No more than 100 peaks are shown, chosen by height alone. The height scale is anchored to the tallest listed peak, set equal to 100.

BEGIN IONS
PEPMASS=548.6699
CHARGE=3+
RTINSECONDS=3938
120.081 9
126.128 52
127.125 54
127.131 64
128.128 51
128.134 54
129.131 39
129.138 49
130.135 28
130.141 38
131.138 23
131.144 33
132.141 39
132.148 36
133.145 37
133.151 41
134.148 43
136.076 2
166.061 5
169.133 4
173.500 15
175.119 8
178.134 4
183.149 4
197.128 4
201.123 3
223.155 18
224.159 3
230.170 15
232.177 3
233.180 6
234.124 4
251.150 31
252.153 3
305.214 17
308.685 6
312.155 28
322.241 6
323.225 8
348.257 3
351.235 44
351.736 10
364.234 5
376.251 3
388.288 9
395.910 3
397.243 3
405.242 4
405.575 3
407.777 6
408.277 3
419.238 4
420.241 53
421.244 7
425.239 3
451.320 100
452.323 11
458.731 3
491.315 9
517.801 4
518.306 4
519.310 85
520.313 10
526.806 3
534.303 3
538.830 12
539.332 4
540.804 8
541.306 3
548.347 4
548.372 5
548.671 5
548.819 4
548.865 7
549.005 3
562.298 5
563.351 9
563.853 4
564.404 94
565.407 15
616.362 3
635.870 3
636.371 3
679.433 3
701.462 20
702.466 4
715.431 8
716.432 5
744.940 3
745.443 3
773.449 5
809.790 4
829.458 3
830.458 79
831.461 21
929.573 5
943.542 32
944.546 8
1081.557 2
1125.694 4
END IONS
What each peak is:
y1: 451.320
y2: 564.404
y3: 701.462
y3++: 351.235
y4++: 407.777
y5: 929.573
y7: 1125.694
y7++: 563.351
b1: 420.241
b2: 519.310
b3: 616.362
b4: 715.431
b5: 830.458
b6: 943.542
b7++: 540.804
a2: 491.315
precursor+++: 548.671
int. VP-CO: 169.133
int. VP: 197.128
int. LH-CO: 223.155
int. LH: 251.150
int. PVD: 312.155
int. LHL: 364.234
int. PVDL: 425.239
int. PVDLH: 562.298
whole tag: 305.214
reporter: 126.128
reporter: 127.125
reporter: 127.131
reporter: 128.128
reporter: 128.134
reporter: 129.131
reporter: 129.138
reporter: 130.135
reporter: 130.141
reporter: 131.138
reporter: 131.144
reporter: 132.141
reporter: 132.148
reporter: 133.145
reporter: 133.151
reporter: 134.148
int. LH-CO 13C: 224.159
int. LH 13C: 252.153
y3++ 13C: 351.736
y4++ 13C: 408.277
b1 13C: 421.244
y1 13C: 452.323
b2 13C: 520.313
b7++ 13C: 541.306
precursor+++ 13C: 549.005
y7++ 13C: 563.853
y2 13C: 565.407
y3 13C: 702.466
b4 13C: 716.432
b5 13C: 831.461
b6 13C: 944.546
Top hit: (+304.21)-DVPVDLHLK(+304.21) 0.99
PTMs: a TMTpro tag on the N-terminus and a TMTpro tag on K9
Explained intensity: 87%
Bonds covered: 8 of 8
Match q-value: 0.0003
Protein's organism: Rattus norvegicus
Residues whose order the peaks leave open: none

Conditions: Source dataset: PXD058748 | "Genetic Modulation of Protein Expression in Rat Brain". Sample from Rattus norvegicus. Recorded for this sample: material: whole brain. enzyme=trypsin. Precursors were fragmented using HCD; instrument: Orbitrap Fusion.